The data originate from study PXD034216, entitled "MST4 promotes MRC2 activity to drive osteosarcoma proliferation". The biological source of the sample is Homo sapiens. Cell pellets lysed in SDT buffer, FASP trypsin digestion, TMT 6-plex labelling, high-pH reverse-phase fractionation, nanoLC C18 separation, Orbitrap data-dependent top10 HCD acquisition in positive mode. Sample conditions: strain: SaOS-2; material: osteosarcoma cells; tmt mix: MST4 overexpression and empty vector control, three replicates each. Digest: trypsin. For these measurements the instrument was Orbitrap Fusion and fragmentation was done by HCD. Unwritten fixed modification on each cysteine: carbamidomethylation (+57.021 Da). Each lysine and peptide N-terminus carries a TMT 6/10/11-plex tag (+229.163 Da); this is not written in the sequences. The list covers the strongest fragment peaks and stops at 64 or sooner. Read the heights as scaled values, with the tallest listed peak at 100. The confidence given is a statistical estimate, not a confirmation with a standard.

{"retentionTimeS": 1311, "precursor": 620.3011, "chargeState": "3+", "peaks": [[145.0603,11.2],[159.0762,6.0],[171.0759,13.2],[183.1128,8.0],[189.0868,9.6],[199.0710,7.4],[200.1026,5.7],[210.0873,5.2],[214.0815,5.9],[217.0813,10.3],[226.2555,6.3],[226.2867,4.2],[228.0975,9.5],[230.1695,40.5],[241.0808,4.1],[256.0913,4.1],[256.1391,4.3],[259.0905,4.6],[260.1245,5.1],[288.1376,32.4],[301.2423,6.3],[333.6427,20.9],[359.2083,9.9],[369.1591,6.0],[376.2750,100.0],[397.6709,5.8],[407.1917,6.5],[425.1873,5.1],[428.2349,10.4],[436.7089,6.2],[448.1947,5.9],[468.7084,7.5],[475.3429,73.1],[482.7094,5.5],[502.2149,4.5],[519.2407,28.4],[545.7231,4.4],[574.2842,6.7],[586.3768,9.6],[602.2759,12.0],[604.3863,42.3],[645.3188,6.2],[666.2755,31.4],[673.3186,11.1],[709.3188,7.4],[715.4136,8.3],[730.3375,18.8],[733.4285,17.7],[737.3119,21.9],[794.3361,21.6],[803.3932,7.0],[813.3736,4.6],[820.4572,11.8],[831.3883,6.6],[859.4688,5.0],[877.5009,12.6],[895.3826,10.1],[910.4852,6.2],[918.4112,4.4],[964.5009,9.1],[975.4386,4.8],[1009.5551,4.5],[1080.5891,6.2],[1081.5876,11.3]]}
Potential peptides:
- ECM[Oxidation]AGTSGSEEVK [almost certain]
Formula: C69[13C]8H129N17[15N]2O29S2
Calculated mass: 1857.8854 Da
Mass error: -2.1 ppm
Explained intensity: 70%
Bonds covered: 11 of 12
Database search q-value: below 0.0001
Explained peaks:
376.2750  y_1
475.3429  y_2
604.3863  y_3
733.4285  y_4
820.4572  y_5
964.5009  y_7
359.2083  b_1
519.2407  b_2
666.2755  b_3
737.3119  b_4
794.3361  b_5
895.3826  b_6
586.3768  y_3-H2O
715.4136  y_4-H2O
859.4688  y_6-H2O
602.2759  b_3-CH4SO
673.3186  b_4-CH4SO
730.3375  b_5-CH4SO
831.3883  b_6-CH4SO
918.4112  b_7-CH4SO
975.4386  b_8-CH4SO
709.3188  a_4
145.0603  internal-SG
159.0762  internal-GT
171.0759  internal-TS-H2O
189.0868  internal-TS
199.0710  internal-SE-H2O
217.0813  internal-SE
241.0808  internal-EE-H2O
259.0905  internal-EE
230.1695  cleaved tag